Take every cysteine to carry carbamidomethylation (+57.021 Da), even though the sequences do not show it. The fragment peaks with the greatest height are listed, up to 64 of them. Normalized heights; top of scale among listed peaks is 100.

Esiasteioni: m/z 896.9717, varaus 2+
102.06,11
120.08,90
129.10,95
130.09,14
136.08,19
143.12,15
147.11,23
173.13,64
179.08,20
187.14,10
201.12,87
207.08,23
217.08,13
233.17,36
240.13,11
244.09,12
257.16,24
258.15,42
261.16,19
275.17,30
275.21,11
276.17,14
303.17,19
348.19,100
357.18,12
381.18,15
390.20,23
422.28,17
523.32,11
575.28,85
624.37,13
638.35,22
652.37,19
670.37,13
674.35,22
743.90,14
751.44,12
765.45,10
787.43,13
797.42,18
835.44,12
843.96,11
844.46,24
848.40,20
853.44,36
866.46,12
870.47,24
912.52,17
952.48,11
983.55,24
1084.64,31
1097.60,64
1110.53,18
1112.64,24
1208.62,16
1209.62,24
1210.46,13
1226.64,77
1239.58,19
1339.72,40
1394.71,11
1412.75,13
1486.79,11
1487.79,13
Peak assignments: -
Peptide call: none found
Observed mass: 1791.929 Da

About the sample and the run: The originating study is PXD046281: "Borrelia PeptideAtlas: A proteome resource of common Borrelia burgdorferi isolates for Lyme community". The sample comes from Borreliella burgdorferi. Sample details: run type: fraction series; strain: B31-5A4; extract: total proteome, high pH reversed-phase fractionation; fraction: fraction 9.